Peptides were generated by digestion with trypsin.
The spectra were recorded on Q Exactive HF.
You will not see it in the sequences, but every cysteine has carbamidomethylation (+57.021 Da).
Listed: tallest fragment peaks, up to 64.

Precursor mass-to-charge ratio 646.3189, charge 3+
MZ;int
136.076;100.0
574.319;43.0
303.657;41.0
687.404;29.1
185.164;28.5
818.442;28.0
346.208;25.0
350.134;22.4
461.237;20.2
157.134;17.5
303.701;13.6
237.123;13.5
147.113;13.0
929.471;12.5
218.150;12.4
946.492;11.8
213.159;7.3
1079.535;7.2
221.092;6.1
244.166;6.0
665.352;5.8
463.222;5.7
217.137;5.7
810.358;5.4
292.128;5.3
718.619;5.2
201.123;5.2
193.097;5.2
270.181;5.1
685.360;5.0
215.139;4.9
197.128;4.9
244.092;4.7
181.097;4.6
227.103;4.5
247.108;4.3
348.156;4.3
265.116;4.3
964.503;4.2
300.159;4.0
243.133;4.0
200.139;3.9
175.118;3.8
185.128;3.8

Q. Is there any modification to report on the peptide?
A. Nope.

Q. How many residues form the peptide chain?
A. Number of residues: 17.

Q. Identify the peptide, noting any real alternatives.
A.
  YGEIYTTYQMILDGAAK (very strong)

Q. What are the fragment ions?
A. 136.076 [Imm-Y] | 147.113 [y1] | 193.097 [a2] | 200.139 [y2-H2O] | 201.123 [y2-NH3] | 215.139 [internal EI-CO] | 218.150 [y2] | 221.092 [b2] | 237.123 [internal YT-CO] | 243.133 [internal EI] | 244.092 [internal DGA] | 247.108 [internal YT-H2O] | 265.116 [internal YT] | 292.128 [internal YQ] | 346.208 [y4] | 350.134 [b3] | 461.237 [y5] | 463.222 [b4] | 574.319 [y6] | 687.404 [y7] | 818.442 [y8] | 929.471 [y9-NH3]

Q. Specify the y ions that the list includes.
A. y1, y2, y4, y5, y6, y7 and y8.